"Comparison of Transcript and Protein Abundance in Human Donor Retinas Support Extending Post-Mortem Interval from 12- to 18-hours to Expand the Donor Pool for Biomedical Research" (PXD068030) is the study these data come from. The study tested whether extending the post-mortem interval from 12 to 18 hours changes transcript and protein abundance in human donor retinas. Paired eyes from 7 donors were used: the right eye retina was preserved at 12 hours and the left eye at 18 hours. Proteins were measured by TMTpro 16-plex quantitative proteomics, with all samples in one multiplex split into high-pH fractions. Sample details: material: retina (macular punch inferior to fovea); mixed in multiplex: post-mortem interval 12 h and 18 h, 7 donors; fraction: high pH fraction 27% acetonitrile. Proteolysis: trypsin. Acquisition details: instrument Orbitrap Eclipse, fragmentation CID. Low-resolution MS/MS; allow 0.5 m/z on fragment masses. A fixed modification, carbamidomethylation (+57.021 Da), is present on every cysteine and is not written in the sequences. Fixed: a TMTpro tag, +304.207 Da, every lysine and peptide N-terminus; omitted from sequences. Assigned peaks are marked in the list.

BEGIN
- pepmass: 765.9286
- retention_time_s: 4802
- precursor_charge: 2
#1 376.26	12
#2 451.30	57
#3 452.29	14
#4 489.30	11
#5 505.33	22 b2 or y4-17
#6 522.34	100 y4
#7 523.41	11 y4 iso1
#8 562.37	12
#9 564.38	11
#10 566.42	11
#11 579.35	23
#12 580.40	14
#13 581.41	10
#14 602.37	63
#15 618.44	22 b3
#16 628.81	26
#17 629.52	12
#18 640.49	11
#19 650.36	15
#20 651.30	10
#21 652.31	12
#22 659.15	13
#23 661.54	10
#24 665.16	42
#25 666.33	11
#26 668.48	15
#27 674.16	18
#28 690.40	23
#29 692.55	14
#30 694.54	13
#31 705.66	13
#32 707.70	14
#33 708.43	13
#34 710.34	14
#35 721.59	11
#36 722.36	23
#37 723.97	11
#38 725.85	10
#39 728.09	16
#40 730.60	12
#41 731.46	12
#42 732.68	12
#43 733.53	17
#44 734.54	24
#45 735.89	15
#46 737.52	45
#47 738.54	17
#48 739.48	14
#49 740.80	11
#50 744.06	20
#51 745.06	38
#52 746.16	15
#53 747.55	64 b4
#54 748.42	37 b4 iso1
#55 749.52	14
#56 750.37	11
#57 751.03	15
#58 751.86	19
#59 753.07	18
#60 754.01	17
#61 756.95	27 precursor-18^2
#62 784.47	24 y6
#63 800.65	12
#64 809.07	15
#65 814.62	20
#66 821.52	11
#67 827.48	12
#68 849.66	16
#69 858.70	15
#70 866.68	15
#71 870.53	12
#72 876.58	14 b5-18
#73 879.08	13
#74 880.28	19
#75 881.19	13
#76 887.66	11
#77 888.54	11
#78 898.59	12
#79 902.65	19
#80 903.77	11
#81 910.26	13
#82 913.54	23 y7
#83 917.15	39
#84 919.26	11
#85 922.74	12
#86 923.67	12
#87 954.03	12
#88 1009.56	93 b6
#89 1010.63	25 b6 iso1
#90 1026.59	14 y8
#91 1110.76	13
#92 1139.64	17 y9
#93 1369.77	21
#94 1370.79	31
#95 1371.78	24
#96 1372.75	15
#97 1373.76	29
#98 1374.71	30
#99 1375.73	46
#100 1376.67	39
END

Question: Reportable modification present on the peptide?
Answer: No modifications to list.

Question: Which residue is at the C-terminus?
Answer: Arginine, R.

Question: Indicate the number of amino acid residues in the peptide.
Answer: The peptide is 10 residues long.

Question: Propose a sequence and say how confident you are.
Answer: SLIEFDTFVR 99%

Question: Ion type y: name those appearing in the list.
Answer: y4, y6, y7, y8 and y9.

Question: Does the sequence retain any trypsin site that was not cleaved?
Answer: None were missed.